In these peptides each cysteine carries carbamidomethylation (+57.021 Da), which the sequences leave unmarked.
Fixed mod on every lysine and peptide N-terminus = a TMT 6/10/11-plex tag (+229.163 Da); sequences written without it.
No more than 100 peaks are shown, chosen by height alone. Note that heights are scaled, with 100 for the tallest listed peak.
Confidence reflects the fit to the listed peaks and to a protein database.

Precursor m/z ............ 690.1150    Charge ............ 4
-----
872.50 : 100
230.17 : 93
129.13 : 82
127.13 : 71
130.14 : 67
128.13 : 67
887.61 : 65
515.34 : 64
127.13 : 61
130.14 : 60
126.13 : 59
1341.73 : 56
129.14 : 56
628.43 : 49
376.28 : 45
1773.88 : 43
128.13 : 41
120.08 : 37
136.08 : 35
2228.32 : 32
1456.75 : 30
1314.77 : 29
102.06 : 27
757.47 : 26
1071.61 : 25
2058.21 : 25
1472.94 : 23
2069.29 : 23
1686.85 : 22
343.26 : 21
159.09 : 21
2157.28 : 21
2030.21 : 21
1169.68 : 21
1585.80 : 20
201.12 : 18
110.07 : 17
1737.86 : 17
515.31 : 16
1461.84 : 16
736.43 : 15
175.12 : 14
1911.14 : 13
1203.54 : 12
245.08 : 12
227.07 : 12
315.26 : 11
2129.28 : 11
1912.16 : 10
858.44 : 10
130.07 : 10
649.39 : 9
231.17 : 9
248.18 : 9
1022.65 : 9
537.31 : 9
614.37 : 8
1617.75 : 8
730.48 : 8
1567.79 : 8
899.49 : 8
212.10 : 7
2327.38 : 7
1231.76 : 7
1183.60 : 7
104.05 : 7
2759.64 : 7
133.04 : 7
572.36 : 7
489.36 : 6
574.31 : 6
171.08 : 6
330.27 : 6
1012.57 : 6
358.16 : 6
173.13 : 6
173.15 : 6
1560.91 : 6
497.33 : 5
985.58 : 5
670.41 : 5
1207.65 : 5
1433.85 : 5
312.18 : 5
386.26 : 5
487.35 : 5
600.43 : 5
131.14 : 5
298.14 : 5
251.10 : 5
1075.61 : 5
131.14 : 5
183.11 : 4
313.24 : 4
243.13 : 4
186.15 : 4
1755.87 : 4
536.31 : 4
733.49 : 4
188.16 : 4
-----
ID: ITALEDISTEDGDRLYSLCK
Certainty: 99%
Other contenders: n/a
PTMs: only the fixed ones
Molecular formula: C113[13C]8H199N27[15N]2O41S
Share of listed intensity explained: 56%
Bond coverage: 12 of 19
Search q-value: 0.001
Protein: Centromere/kinetochore protein zw10 homolog (ZW10, O43264)
Taxon: Homo sapiens
Neutral mass: 2756.431 Da
Order not shown by the fragments: T2-A3, S8-R14
Fragment matches: 376.28: y1 | 536.31: y2 | 649.39: y3 | 736.43: y4 | 899.49: y5 | 1012.57: y6 | 343.26: b1 | 515.34: b3 | 628.43: b4 | 757.47: b5 | 872.50: b6 | 985.58: b7 | 497.33: b3-H2O | 1456.75: b12-H2O | 315.26: a1 | 487.35: a3 | 600.43: a4 | 358.16: int(LED) | 102.06: Imm-E | 133.04: Imm-C(cam) | 136.08: Imm-Y | 230.17: whole tag | 126.13: reporter | 127.13: reporter | 127.13: reporter | 128.13: reporter | 128.13: reporter | 129.13: reporter | 129.14: reporter | 130.14: reporter | 130.14: reporter | 131.14: reporter | 131.14: reporter | 231.17: whole tag M+1

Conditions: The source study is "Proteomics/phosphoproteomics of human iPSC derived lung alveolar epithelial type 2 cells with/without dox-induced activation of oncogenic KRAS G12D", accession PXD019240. The sample was sourced from Homo sapiens. Tryptic digestion, TMT 10-plex labelling of eight samples, pooling, basic reversed-phase HPLC into 12 fractions; each fraction analysed directly for proteome and after phosphopeptide enrichment; HCD on Q Exactive HF-X; MaxQuant/Andromeda peak lists. Sample conditions: strain: iPSC line with NKX2-1 GFP and SFTPC tdTomato reporters; material: iPSC-derived alveolar epithelial type 2 cells; genotype: doxycycline-inducible KRAS G12D in AAVS1; extract: whole proteome; tmt mix: doxycycline vs vehicle. Digestion of the proteins employed trypsin. Run on Q Exactive HF-X. The software merged each recognised isotope cluster into one peak at charge 1.